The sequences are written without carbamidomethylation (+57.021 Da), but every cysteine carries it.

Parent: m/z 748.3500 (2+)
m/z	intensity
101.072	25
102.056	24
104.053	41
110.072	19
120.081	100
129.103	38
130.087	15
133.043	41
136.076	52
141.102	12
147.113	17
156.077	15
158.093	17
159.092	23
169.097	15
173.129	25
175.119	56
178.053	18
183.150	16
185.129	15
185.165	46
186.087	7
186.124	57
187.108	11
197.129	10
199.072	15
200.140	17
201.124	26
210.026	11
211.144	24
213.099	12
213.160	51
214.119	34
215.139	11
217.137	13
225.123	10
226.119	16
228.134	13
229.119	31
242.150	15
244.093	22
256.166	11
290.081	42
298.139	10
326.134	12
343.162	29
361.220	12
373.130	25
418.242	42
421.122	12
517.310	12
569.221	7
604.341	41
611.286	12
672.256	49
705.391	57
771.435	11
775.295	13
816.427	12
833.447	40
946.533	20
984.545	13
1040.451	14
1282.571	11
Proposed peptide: NVEINWEEMGFK
Certainty: fairly confident
Modifications: none
Calculated monoisotopic mass: 1494.6813 Da
Precursor mass error: +2.8 ppm
Cleavages seen: 5 of 11
Observed mass: 1494.685 Da
Order not shown by the fragments: N1-V2, N5-E7, E8-F11
Peak annotations: imm. F at 120.08, a2 at 186.12, imm. M at 104.05, y1-H2O at 129.10, b2 at 214.12, b3 at 343.16, imm. E at 102.06, imm. W at 159.09, y1 at 147.11, y1-NH3 at 130.09, y8 at 1040.45, y5 at 611.29, b3-NH3 at 326.13, y10 at 1282.57

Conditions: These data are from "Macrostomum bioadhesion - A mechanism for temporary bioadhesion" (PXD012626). The sample comes from Macrostomum lignano. Sample conditions: strain: DV1; material: tail tissue; extract: deglycosylated. Protein cleavage by trypsin. Spectra from Q Exactive, fragmentation method HCD.